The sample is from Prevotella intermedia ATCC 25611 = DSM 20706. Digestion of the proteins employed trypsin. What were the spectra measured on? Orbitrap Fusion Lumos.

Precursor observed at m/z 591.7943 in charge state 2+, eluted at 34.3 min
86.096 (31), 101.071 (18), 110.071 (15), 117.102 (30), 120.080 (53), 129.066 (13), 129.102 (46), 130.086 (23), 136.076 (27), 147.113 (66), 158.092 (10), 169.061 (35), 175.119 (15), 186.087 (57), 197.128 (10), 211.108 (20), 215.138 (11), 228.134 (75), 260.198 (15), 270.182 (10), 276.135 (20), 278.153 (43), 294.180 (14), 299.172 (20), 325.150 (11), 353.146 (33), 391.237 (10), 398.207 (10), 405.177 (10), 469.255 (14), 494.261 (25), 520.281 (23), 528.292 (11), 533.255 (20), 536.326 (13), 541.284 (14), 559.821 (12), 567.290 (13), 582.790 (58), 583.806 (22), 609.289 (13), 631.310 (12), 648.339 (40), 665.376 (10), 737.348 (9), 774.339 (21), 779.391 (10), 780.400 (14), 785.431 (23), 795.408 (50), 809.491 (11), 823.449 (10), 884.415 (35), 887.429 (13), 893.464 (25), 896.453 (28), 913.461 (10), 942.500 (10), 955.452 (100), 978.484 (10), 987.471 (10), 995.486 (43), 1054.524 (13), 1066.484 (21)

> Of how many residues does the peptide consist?
10 residues.

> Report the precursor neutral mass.
1181.574 Da [(m/z − 1.00728) × 2].

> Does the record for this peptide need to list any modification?
Negative.

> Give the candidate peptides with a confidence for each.
QGTTFQEIMK
Confidence: 99%

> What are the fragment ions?
86.096 (immonium L/I); 101.071 (a1); 120.080 (immonium F); 129.102 (y1-H2O); 130.086 (y1-NH3); 147.113 (y1); 158.092 (a2); 169.061 (b2-NH3); 186.087 (b2); 276.135 (internal FQ); 278.153 (y2); 391.237 (y3); 398.207 (y6²⁺); 405.177 (internal FQE); 520.281 (y4); 582.790 (precursor-H2O²⁺); 631.310 (y5-NH3); 648.339 (y5); 774.339 (b7-H2O); 795.408 (y6); 887.429 (b8-H2O); 896.453 (y7); 1054.524 (y9)

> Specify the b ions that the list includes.
b2.

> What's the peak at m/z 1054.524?
The ion y9 gives the peak at m/z 1054.524; it corresponds to the last 9 residues (GTTFQEIMK), charge 1+.

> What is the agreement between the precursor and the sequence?
Theory gives m/z 591.7948; the error is then -0.9 ppm.

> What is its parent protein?
DNA polymerase III subunit delta (holA, A0A2A6EHD0), residues 5 to 14; the same sequence is also encoded elsewhere (other genes: 1).